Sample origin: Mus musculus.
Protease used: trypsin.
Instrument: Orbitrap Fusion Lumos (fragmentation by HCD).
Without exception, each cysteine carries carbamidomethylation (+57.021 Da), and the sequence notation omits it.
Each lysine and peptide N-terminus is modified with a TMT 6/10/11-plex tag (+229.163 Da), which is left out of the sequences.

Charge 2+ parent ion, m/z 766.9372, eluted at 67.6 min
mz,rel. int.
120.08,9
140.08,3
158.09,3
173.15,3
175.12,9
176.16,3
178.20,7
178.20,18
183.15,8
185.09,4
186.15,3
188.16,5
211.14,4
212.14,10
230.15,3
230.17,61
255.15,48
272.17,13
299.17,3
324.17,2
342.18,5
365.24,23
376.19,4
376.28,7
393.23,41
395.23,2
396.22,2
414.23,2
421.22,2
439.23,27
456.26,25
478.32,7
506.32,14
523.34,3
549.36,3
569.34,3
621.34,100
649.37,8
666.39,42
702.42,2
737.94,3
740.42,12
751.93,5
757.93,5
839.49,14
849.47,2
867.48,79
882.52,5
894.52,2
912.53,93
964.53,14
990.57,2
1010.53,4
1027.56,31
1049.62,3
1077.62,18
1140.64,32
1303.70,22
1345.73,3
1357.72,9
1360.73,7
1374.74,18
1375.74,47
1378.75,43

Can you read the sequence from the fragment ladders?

A precursor at m/z 766.9372 with charge 2+ means a neutral mass of 1531.860 Da.

y ions read from the C-terminal end; the starting point is water plus a proton (19.018):
y1 175.12: +156.10 = R
y2 272.17: +97.05 = P
y4 456.26: +184.09 = a gap, perhaps P + S
y5 569.34: +113.08 = L/I
y6 666.39: +97.05 = P
y8 912.53: +246.14 = a gap, perhaps F + V
y9 1027.56: +115.03 = D
y10 1140.64: +113.08 = L/I
Beyond the last y ion, up to the whole peptide (MH+): 392.23 = Y with the terminal +229.16

b ladder (N-terminus first), start = proton (1.007):
b1 393.23: +392.22 = Y with the terminal +229.16
b2 506.32: +113.09 = L/I
b3 621.34: +115.02 = D
b5 867.48: +246.14 = a gap, perhaps F + V
b6 964.53: +97.05 = P
b7 1077.62: +113.09 = L/I

From these steps alone: YLD<246.14>PL<184.09>PR. L = Leu or Ile.

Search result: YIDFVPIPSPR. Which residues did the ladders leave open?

The gap of 246.14 is FV, calculated 246.137.
The gap of 184.09 is PS, calculated 184.085.
Total: 1531.860 Da calculated, 1531.860 Da from the precursor.

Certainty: confident
Assigned peaks: {"F immonium": 120.08, "y1-NH3+": 158.09, "y1+": 175.12, "int PI-CO": 183.15, "int PS": 185.09, "int PI": 211.14, "whole tag": 230.17, "y2-NH3+": 255.15, "y2+": 272.17, "y3-NH3+": 342.18, "a1+": 365.24, "int IDF": 376.19, "b1+": 393.23, "int PIPS": 395.23, "y4-NH3+": 439.23, "y4+": 456.26, "a2+": 478.32, "b2+": 506.32, "y5+": 569.34, "b3+": 621.34, "y6-NH3+": 649.37, "y6+": 666.39, "parent-H2O++": 757.93, "a5+": 839.49, "b5-H2O+": 849.47, "b5+": 867.48, "y8-H2O+": 894.52, "y8+": 912.53, "b6+": 964.53, "y9-NH3+": 1010.53, "y9+": 1027.56, "a7+": 1049.62, "b7+": 1077.62, "y10+": 1140.64}